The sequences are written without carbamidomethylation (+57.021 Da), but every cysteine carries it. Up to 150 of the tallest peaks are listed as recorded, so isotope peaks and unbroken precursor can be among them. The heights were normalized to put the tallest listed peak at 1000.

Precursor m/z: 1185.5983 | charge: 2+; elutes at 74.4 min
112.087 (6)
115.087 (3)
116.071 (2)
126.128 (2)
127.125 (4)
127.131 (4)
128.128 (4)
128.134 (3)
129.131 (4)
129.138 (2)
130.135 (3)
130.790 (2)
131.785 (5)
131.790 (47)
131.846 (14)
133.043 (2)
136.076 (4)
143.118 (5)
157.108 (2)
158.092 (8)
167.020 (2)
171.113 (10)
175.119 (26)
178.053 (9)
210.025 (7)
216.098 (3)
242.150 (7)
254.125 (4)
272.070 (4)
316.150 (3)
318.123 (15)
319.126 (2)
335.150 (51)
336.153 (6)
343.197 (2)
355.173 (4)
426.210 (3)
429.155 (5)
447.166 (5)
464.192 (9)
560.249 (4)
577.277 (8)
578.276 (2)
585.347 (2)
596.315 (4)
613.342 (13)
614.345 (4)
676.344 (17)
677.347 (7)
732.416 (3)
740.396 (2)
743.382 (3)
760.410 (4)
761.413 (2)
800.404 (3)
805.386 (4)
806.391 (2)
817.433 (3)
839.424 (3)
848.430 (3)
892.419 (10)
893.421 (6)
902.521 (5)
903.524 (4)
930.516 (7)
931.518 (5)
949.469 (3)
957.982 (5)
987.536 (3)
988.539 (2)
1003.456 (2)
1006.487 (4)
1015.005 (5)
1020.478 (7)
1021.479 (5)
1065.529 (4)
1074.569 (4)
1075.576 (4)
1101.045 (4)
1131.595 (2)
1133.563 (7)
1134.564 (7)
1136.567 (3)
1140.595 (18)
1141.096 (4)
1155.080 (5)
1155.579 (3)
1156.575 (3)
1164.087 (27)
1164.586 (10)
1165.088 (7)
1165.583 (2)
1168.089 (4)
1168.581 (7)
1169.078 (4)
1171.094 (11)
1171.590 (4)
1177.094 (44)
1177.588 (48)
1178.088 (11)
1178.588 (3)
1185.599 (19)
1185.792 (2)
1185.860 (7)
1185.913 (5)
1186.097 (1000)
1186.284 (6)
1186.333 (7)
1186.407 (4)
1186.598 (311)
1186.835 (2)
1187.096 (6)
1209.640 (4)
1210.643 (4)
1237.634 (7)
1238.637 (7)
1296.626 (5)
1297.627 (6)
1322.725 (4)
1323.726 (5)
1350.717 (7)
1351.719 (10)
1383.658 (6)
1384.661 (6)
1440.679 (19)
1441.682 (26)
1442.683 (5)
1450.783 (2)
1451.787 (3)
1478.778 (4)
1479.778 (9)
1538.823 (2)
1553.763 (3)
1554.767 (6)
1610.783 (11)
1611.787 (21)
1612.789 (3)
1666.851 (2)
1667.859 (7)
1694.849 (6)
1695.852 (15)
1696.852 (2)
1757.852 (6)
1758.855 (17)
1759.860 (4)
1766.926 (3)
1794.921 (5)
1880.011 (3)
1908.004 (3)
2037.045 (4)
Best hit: VAATNRFGIGSYLQSEVIECR (0.99)
Mods: only the fixed ones; Molecular formula: C102H164N30O33S; Bonds covered: 18 of 20; Species: Mus musculus; Observed mass: 2369.182 Da
Fragment matches: y1+ at 175.119 | y2+ at 335.150 | y3+ at 464.192 | y4+ at 577.277 | y5+ at 676.344 | y6+ at 805.386 | y7+ at 892.419 | y8+ at 1020.478 | y9+ at 1133.563 | y10+ at 1296.626 | y11+ at 1383.658 | y12+ at 1440.679 | y13+ at 1553.763 | y14+ at 1610.783 | y15+ at 1757.852 | b2+ at 171.113 | b3+ at 242.150 | b4+ at 343.197 | b6+ at 613.342 | b7+ at 760.410 | b8+ at 817.433 | b9+ at 930.516 | b10+ at 987.536 | b11+ at 1074.569 | b12+ at 1237.634 | b13+ at 1350.717 | b14+ at 1478.778 | b16+ at 1694.849 | y1-H2O+ at 157.108 | y1-NH3+ at 158.092 | y2-NH3+ at 318.123 | y3-NH3+ at 447.166 | y4-NH3+ at 560.249 | y8-NH3+ at 1003.456 | b6-NH3+ at 596.315 | b7-NH3+ at 743.382 | b8-NH3+ at 800.404 | a2+ at 143.118 | a6+ at 585.347 | a7+ at 732.416 | a9+ at 902.521 | a12+ at 1209.640 | a13+ at 1322.725 | a14+ at 1450.783 | a16+ at 1666.851 | p-NH3++ at 1177.094 | p++ at 1185.599 | internal TN at 216.098 | internal SEV at 316.150 | immonium R-NH3 at 112.087 | immonium C(cam) at 133.043 | immonium Y at 136.076 | y2-NH3+ iso1 at 319.126 | y2+ iso1 at 336.153 | y4+ iso1 at 578.276 | b6+ iso1 at 614.345 | y5+ iso1 at 677.347 | b7+ iso1 at 761.413 | y6+ iso1 at 806.391 | y7+ iso1 at 893.421 | a9+ iso1 at 903.524 | b9+ iso1 at 931.518 | b10+ iso1 at 988.539 | y8+ iso1 at 1021.479 | b11+ iso1 at 1075.576 | y9+ iso1 at 1134.564 | p-NH3++ iso1 at 1177.588 | p-NH3++ iso2 at 1178.088 | p-NH3++ iso3 at 1178.588 | a12+ iso1 at 1210.643 | b12+ iso1 at 1238.637 | y10+ iso1 at 1297.627 | a13+ iso1 at 1323.726 | b13+ iso1 at 1351.719 | y11+ iso1 at 1384.661 | y12+ iso1 at 1441.682 | y12+ iso2 at 1442.683 | a14+ iso1 at 1451.787 | y14+ iso1 at 1611.787 | y14+ iso2 at 1612.789

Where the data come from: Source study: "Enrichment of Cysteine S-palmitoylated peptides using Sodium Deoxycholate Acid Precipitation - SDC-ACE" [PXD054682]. The study covers Acyrthosiphon pisum and Mus musculus. Recorded for this sample: material: tissue membrane protein fraction (pooled TMT mix of six tissues); tmt channels: kidney, heart, brain, liver, brown adipose tissue, white adipose tissue (2 replicates each), tissue mixture; extract: SDC-ACE enriched de-palmitoylated peptides; method: TMTpro labelling, high pH RP fractionation, Orbitrap Exploris 480, HCD; fraction: high pH fraction 01. Cleavage enzyme: trypsin. Precursors were fragmented using HCD.